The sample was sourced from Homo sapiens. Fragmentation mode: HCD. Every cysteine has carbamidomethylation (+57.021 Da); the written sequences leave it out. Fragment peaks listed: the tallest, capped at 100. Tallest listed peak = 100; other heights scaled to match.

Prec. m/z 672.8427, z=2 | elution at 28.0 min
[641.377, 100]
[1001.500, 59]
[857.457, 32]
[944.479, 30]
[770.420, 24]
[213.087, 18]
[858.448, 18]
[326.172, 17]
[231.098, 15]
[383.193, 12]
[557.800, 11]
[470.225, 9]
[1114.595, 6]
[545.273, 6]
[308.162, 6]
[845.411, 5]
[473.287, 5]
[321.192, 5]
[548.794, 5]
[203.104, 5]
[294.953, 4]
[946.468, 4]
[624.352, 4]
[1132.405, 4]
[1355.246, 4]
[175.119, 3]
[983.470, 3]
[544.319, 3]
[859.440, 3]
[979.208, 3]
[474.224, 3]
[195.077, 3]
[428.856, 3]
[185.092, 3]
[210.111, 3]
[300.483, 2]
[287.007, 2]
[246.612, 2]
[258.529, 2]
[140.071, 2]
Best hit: ETLGSSEPAGGALR, secure
PTMs: none; Intensity explained: 81%; Bond coverage: 9 of 13; Protein: Seipin (BSCL2, Q96G97); Protein positions: 377-390; Stretches of unproven order: E1-T2, G10-L13
Peak identities: y1 at 175.12 | a2 at 203.10 | b2-H2O at 213.09 | b2 at 231.10 | y7++ at 321.19 | b3-H2O at 326.17 | b4-H2O at 383.19 | b5-H2O at 470.23 | y5 at 473.29 | y6 at 544.32 | y12-H2O++ at 548.79 | y12++ at 557.80 | y7-NH3 at 624.35 | y7 at 641.38 | y8 at 770.42 | y9 at 857.46 | y10 at 944.48 | y11 at 1001.50 | y12 at 1114.60